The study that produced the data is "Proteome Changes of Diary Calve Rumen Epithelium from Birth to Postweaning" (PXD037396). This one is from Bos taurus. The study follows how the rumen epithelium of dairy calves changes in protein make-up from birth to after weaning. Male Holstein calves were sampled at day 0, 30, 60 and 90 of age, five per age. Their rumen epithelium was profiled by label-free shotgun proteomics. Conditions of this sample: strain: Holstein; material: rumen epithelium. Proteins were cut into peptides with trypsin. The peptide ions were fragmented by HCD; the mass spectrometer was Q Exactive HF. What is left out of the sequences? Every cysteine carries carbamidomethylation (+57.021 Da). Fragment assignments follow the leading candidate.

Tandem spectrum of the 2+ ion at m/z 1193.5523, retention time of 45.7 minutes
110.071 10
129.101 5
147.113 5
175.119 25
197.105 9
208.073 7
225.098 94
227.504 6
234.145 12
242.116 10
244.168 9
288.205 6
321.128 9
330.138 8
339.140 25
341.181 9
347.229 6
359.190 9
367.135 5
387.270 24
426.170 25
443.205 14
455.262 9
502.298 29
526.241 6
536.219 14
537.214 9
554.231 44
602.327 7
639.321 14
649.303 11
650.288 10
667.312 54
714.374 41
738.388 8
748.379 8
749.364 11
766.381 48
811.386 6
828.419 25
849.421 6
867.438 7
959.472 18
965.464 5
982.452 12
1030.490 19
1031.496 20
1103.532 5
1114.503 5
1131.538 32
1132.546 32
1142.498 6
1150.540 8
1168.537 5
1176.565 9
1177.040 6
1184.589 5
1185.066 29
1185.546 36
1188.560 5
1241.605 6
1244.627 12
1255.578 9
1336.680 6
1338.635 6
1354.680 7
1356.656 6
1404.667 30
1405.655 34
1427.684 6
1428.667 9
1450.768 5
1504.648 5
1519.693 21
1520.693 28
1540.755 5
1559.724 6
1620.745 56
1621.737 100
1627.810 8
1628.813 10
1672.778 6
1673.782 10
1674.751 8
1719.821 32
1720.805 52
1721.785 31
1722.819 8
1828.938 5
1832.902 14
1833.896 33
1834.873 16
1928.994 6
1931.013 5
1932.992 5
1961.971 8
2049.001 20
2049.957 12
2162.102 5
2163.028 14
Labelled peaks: [(110.071, "H immonium"), (175.119, "y1"), (197.105, "a2"), (225.098, "b2"), (288.205, "y2"), (321.128, "b3-H2O"), (330.138, "int(NSQ)"), (339.140, "b3"), (387.270, "y3"), (426.170, "b4"), (502.298, "y4"), (526.241, "a5"), (536.219, "b5-H2O"), (537.214, "b5-NH3"), (554.231, "b5"), (639.321, "a6"), (649.303, "b6-H2O"), (650.288, "b6-NH3"), (667.312, "b6"), (714.374, "y6"), (738.388, "a7"), (748.379, "b7-H2O"), (749.364, "b7-NH3"), (766.381, "b7"), (811.386, "y7-NH3"), (828.419, "y7"), (849.421, "b8-H2O"), (867.438, "b8"), (959.472, "y8"), (982.452, "b9"), (1030.490, "y9"), (1031.496, "y9 iso1"), (1114.503, "y10-NH3"), (1131.538, "y10"), (1132.546, "y10 iso1"), (1142.498, "b10"), (1185.066, "precursor-NH3^2"), (1244.627, "y11"), (1255.578, "b11"), (1338.635, "b12-H2O"), (1404.667, "y12"), (1427.684, "b13"), (1519.693, "y13"), (1520.693, "y13 iso1"), (1620.745, "y14"), (1621.737, "y14 iso1"), (1719.821, "y15"), (1832.902, "y16")]
Candidate peptides: {"SHNSQLVTDCITAMNPDDVLR": "very strong"}
Formula: C97H160N30O36S2; Precursor mass error: -6.4 ppm; Explained intensity: 66%; Cleavages seen: 18 of 20; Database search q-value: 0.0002; Protein match: 3'(2'),5'-bisphosphate nucleotidase 1 (BPNT1, Q3ZCK3); Precursor neutral mass: 2385.090 Da; Order taken from the database: S1-H2, P16-D17